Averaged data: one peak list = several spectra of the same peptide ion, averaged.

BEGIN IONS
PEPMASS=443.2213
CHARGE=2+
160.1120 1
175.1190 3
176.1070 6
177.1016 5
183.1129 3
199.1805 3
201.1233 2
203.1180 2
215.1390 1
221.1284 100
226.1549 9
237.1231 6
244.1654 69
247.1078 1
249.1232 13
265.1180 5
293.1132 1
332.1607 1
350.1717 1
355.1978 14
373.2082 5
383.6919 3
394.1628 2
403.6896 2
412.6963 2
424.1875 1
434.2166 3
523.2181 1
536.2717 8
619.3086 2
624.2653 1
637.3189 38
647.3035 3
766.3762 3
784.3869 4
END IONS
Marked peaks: 244.1654 -> y2; 373.2082 -> y3; 536.2717 -> y4; 637.3189 -> y5; 784.3869 -> y6; 249.1232 -> b2; 350.1717 -> b3; 226.1549 -> y2-18; 355.1978 -> y3-18; 619.3086 -> y5-18; 766.3762 -> y6-18; 383.6919 -> y6-18^2; 332.1607 -> b3-18; 624.2653 -> b5-18; 221.1284 -> a2; 434.2166 -> precursor-18^2; 237.1231 -> int. TY-28; 247.1078 -> int. TY-18; 265.1180 -> int. TY; 293.1132 -> int. YE; 394.1628 -> int. TYE
Candidate: TFTYEPK (0.99)
Chemical formula: C42H60N8O13 | Calculated monoisotopic mass: 884.4280 Da | Intensity explained: 89% | Bond coverage: 5 of 6 | Source protein: Tryptophanase (tnaA, P0A853) | Residues: 453-459 | Organism: Escherichia coli | Order not fixed by the main ion series: P6-K7

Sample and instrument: Organism(s): Escherichia coli. The fragmentation method was HCD.